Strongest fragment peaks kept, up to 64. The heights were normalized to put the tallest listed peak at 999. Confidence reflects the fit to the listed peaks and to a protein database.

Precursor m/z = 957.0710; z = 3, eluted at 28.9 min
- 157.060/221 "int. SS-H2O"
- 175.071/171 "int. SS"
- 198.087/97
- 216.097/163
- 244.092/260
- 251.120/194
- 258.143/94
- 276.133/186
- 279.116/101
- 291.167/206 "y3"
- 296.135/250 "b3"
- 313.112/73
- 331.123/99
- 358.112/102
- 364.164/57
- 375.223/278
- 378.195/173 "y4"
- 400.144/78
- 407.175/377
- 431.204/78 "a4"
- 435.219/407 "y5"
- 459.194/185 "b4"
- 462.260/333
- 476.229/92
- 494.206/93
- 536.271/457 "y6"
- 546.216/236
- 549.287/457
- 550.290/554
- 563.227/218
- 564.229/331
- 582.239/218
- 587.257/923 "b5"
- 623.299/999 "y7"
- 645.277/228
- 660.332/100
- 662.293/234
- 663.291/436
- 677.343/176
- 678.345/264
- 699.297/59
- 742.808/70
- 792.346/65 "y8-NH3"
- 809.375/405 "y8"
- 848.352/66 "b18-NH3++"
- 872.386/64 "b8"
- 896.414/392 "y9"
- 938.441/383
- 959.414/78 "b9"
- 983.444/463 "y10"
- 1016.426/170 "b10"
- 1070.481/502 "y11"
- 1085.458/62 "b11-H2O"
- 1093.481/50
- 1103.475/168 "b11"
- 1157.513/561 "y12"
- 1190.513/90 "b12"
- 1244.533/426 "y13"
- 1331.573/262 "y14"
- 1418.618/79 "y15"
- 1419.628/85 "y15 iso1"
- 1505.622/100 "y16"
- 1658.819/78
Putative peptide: GTHYQPSTSGSSSSSSSSSSSSWSTGSGSK
Confidence: 0.99
Other possibilities: none
Modifications: none; Molecular formula: C113H173N35O53; Calculated monoisotopic mass: 2868.1918 Da; Error: -0.2 ppm; Explained intensity: 54%; Cleavages seen: 22 of 29; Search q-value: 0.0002; Protein's organism: Salmo salar; Measured neutral mass: 2868.191 Da; Cleavage: one end was not made by the enzyme; Order not fixed by the main ion series: G1-H3, P6-T8, G28-K30

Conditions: Species sampled: Salmo salar. Conditions of this sample: material: blood plasma. The protein sample was treated with trypsin for digestion. Measured on Q Exactive.